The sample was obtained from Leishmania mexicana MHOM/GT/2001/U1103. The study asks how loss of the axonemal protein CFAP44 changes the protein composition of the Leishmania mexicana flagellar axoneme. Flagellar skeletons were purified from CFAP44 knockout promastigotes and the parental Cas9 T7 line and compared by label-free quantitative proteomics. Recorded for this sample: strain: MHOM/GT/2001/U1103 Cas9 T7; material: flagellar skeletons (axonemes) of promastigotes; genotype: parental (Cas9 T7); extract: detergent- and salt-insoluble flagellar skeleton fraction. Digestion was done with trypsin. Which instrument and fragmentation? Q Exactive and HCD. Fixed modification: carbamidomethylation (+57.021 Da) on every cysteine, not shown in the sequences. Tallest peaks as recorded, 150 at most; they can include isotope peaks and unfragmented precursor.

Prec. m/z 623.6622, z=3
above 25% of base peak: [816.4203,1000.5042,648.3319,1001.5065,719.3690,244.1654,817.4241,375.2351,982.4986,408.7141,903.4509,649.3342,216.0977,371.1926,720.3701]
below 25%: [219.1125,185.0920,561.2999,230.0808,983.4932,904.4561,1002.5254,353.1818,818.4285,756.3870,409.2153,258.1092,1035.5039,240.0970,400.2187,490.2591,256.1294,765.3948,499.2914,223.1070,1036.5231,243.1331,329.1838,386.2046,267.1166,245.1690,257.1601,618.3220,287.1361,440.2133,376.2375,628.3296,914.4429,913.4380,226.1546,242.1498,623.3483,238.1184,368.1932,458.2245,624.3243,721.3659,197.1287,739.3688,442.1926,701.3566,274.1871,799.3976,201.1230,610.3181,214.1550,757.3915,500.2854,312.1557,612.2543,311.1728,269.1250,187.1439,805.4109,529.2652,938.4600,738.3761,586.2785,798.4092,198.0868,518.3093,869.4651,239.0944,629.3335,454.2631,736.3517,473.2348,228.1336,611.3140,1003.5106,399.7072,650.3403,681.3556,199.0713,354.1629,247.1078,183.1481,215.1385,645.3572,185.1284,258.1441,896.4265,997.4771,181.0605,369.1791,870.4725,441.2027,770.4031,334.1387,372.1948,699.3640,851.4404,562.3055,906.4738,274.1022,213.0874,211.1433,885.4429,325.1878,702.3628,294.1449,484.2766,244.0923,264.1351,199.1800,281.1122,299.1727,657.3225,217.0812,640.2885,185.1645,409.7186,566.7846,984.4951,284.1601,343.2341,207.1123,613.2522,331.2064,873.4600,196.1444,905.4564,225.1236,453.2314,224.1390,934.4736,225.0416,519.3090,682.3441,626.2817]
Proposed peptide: VASQLEQLPSPASADTVR (prob. 0.99)
Calculated mass: 1867.9640 Da
Precursor mass error: +0.4 ppm
Backbone bonds with an ion: 14 of 17
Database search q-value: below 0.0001
Taxon: Leishmania mexicana
Measured neutral mass: 1867.965 Da
Order not shown by the fragments: V1-S3, V17-R18
Assignments: [(274.1871, "y2"), (375.2351, "y3"), (490.2591, "y4"), (561.2999, "y5"), (648.3319, "y6"), (719.3690, "y7"), (816.4203, "y8"), (408.7141, "y8^2+"), (903.4509, "y9"), (1000.5042, "y10"), (258.1441, "b3"), (386.2046, "b4"), (499.2914, "b5"), (628.3296, "b6"), (756.3870, "b7"), (869.4651, "b8"), (257.1601, "y2-NH3"), (473.2348, "y4-NH3"), (701.3566, "y7-H2O"), (798.4092, "y8-H2O"), (799.3976, "y8-NH3"), (399.7072, "y8-H2O^2+"), (982.4986, "y10-H2O"), (368.1932, "b4-H2O"), (369.1791, "b4-NH3"), (610.3181, "b6-H2O"), (738.3761, "b7-H2O"), (739.3688, "b7-NH3"), (1036.5231, "b10-NH3"), (183.1481, "LP-CO internal"), (185.0920, "PS internal"), (198.0868, "SQ-H2O internal"), (199.0713, "DT-H2O internal"), (201.1230, "TV internal"), (211.1433, "LP internal"), (214.1550, "QL-CO internal"), (215.1385, "LE-CO internal"), (216.0977, "SQ internal"), (217.0812, "DT internal"), (225.1236, "LE-H2O internal"), (238.1184, "SPA-H2O internal"), (240.0970, "EQ-H2O internal"), (242.1498, "QL internal"), (243.1331, "LE internal"), (256.1294, "SPA internal"), (258.1092, "EQ internal"), (269.1250, "ASQ-H2O internal"), (274.1022, "SAD internal"), (287.1361, "ASQ internal"), (311.1728, "SQL-H2O internal"), (329.1838, "SQL internal"), (353.1818, "PSPA internal"), (371.1926, "QLE internal"), (400.2187, "ASQL internal"), (440.2133, "PSPAS internal"), (442.1926, "PASAD internal"), (458.2245, "SQLE internal"), (484.2766, "LEQL internal"), (372.1948, "QLE internal M+1"), (376.2375, "y3 M+1"), (409.2153, "y8^2+ M+1"), (409.7186, "y8^2+ M+2"), (562.3055, "y5 M+1"), (629.3335, "b6 M+1"), (649.3342, "y6 M+1"), (650.3403, "y6 M+2"), (702.3628, "y7-H2O M+1"), (720.3701, "y7 M+1"), (757.3915, "b7 M+1"), (817.4241, "y8 M+1"), (818.4285, "y8 M+2"), (870.4725, "b8 M+1"), (904.4561, "y9 M+1"), (905.4564, "y9 M+2"), (983.4932, "y10-H2O M+1"), (984.4951, "y10-H2O M+2"), (1001.5065, "y10 M+1")]